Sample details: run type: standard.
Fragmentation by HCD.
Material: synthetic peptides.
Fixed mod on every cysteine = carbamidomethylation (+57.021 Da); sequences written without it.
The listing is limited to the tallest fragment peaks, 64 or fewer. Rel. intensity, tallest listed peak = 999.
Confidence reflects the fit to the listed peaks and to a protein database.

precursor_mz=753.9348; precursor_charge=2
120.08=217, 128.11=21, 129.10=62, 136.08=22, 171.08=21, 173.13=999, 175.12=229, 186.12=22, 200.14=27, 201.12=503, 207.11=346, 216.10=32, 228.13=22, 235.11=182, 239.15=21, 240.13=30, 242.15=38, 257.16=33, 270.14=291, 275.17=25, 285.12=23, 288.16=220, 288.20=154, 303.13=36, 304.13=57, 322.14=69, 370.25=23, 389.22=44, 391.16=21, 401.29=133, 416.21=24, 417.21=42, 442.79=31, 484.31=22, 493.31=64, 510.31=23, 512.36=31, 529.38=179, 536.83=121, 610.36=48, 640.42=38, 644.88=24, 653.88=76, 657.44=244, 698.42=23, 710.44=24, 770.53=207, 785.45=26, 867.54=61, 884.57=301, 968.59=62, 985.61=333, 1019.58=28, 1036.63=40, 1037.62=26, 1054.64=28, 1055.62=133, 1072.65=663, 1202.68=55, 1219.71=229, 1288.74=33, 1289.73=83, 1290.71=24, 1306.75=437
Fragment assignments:
m/z 173.13: a2
m/z 1072.65: y9
m/z 201.12: b2
m/z 1306.75: y11
m/z 207.11: SF-CO internal
m/z 985.61: y8
m/z 884.57: y7
m/z 270.14: b3-H2O
m/z 657.44: y5
m/z 1219.71: y10
m/z 175.12: y1
m/z 288.16: b3
m/z 120.08: imm(F)
m/z 770.53: y6
m/z 235.11: SF internal
m/z 529.38: y4
m/z 288.20: y2
m/z 401.29: y3
m/z 1055.62: y9-NH3
m/z 536.83: y9++
m/z 1289.73: y11-NH3
m/z 653.88: y11++
m/z 322.14: SFS internal
m/z 493.31: y8++
m/z 968.59: y8-NH3
m/z 867.54: y7-NH3
m/z 304.13: SFS-H2O internal
m/z 1202.68: y10-NH3
m/z 610.36: y10++
m/z 417.21: b4-H2O
m/z 242.15: LQ internal
m/z 640.42: y5-NH3
m/z 303.13: STN internal
m/z 257.16: QK internal
m/z 1288.74: y11-H2O
m/z 216.10: TN internal
m/z 442.79: y7++
m/z 512.36: y4-NH3
m/z 1054.64: y9-H2O
m/z 200.14: NL-CO internal
m/z 644.88: y11-H2O++
m/z 416.21: STNL internal
m/z 285.12: STN-H2O internal
m/z 370.25: LQK internal
m/z 484.31: y8-H2O++
m/z 228.13: NL internal
Likeliest peptide: SLSFSTNLQKILR
Estimated probability: 99%
Modified residues: none
Molecular formula: C67H115N19O20
Monoisotopic mass: 1505.8566 Da
Precursor error: -1.0 ppm
Bonds covered: 11 of 12
Precursor neutral mass: 1505.855 Da